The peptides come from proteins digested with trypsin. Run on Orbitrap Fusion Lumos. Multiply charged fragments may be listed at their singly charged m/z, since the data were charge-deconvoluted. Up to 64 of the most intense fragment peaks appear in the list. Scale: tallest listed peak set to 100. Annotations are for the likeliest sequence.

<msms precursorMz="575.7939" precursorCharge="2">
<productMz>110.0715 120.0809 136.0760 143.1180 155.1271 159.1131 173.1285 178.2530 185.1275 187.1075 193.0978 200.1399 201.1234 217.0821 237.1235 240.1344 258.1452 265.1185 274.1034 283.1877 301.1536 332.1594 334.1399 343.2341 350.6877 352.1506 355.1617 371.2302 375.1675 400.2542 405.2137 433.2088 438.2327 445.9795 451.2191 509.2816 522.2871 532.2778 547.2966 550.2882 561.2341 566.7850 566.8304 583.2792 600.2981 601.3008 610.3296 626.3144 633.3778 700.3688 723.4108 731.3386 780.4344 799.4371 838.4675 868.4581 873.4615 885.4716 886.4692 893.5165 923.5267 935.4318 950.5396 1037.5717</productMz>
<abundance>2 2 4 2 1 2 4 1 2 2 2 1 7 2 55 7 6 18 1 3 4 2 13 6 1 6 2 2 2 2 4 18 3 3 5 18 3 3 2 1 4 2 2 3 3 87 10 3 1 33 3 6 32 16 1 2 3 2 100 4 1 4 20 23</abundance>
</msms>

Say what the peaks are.
- 185.1275: y1
- 601.3008: y5
- 301.1536: y5²⁺
- 700.3688: y6
- 350.6877: y6²⁺
- 799.4371: y7
- 886.4692: y8
- 265.1185: b2
- 352.1506: b3
- 451.2191: b4
- 550.2882: b5
- 868.4581: y8-H2O
- 334.1399: b3-H2O
- 433.2088: b4-H2O
- 532.2778: b5-H2O
- 237.1235: a2
- 566.7850: prec-H2O²⁺
- 159.1131: internal SV-CO
- 187.1075: internal SV
- 136.0760: imm(Y)

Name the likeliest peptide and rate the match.
TYSVVPMTSR[+10.0083] - very high

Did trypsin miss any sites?
None.

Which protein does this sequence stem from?
DNA-dependent protein kinase catalytic subunit (PRKDC, P78527), residues 3790 to 3799.

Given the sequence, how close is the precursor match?
Using the theoretical m/z of 575.7937, one obtains an error of +0.4 ppm.